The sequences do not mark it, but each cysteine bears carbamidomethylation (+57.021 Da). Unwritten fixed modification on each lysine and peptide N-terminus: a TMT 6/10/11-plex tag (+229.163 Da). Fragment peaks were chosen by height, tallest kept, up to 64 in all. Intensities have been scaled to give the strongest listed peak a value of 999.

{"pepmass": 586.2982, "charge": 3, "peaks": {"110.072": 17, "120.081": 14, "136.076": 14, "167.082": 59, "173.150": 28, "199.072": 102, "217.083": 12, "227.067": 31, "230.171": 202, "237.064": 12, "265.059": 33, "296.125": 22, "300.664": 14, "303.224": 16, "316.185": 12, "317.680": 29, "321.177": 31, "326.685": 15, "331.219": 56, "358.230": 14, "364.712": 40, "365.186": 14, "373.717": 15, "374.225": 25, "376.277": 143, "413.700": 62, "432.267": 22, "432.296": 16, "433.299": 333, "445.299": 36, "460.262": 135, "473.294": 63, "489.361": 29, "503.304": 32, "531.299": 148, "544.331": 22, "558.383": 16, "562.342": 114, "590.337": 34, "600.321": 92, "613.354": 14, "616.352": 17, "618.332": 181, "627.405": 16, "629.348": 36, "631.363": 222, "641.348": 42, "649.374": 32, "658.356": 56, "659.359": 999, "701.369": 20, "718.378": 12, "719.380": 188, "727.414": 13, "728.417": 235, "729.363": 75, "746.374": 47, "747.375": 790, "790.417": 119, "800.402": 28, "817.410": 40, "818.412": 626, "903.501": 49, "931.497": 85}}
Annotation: 199.072 [internal SE-H2O] | 217.083 [internal SE] | 230.171 [tag ion] | 237.064 [internal PS[Phospho]-CO] | 265.059 [internal PS[Phospho]] | 303.224 [a1] | 316.185 [y4-H3PO4++] | 331.219 [b1] | 364.712 [y5-H3PO4++] | 376.277 [y1] | 413.700 [y5++] | 432.267 [a2] | 433.299 [y2] | 460.262 [b2] | 503.304 [a3] | 531.299 [b3] | 544.331 [y3-H2O] | 562.342 [y3] | 590.337 [a4] | 600.321 [b4-H2O] | 618.332 [b4] | 631.363 [y4-H3PO4] | 719.380 [a5] | 728.417 [y5-H3PO4] | 747.375 [b5] | 790.417 [a6] | 800.402 [b6-H2O] | 818.412 [b6] | 903.501 [a7] | 931.497 [b7]
First choice: TEASEALPS[Phospho]EGK
Match confidence: confident
Molecular formula: C66[13C]8H124N15[15N]2O29P
Precursor error: +1.7 ppm
Measured neutral mass: 1755.873 Da

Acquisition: Source organism: Mus musculus. The sample: strain: C57BL/6J; material: pancreatic islets.